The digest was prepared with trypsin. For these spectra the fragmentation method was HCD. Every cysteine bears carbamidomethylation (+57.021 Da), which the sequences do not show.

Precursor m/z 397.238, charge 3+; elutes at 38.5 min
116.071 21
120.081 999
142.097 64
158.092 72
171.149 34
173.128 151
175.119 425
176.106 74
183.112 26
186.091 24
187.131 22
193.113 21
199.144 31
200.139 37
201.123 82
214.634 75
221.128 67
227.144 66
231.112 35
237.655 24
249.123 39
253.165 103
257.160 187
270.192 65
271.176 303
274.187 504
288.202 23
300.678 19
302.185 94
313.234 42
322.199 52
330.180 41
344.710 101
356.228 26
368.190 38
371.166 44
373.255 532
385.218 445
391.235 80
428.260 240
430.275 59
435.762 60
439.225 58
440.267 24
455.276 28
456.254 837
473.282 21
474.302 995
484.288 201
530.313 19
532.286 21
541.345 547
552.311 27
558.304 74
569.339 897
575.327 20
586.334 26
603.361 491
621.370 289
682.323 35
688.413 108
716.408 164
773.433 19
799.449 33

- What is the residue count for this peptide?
  Residue count: 10.

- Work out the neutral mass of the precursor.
  Taking the proton mass 1.00728 off the m/z and then multiplying by 3 gives 1188.692 Da.

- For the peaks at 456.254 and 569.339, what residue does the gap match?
  Measured gap 113.085 versus residue mass 113.084: a match to leucine or isoleucine (L/I).

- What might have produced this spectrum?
  LRDALFTVVR (firm)

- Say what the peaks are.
  immonium F at 120.081 | y4 at 474.302 | b5 at 569.339 | b4 at 456.254 | a5 at 541.345 | y3 at 373.255 | y2 at 274.187 | y5-H2O at 603.361 | b3 at 385.218 | y1 at 175.119 | y5 at 621.370 | a4 at 428.260 | y2-NH3 at 257.160 | b6 at 716.408 | internal-TV-CO at 173.128 | a6 at 688.413 | b2-NH3 at 253.165 | y5-H2O^2+ at 302.185 | internal-TV at 201.123 | precursor-H2O^3+ at 391.235 | y1-NH3 at 158.092 | internal-FT-CO at 221.128 | b2 at 270.192 | b4-NH3 at 439.225 | internal-FT at 249.123 | b3-NH3 at 368.190 | internal-FT-H2O at 231.112 | internal-VV-CO at 171.149 | b7-H2O at 799.449 | internal-VV at 199.144 | b5-NH3 at 552.311 | internal-TV-H2O at 183.112 | y3-NH3 at 356.228 | y4^2+ at 237.655 | y3^2+ at 187.131 | b3^2+ at 193.113

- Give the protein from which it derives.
  Protein FAM200C (FAM200C, Q8IZ13), residues 287 to 296.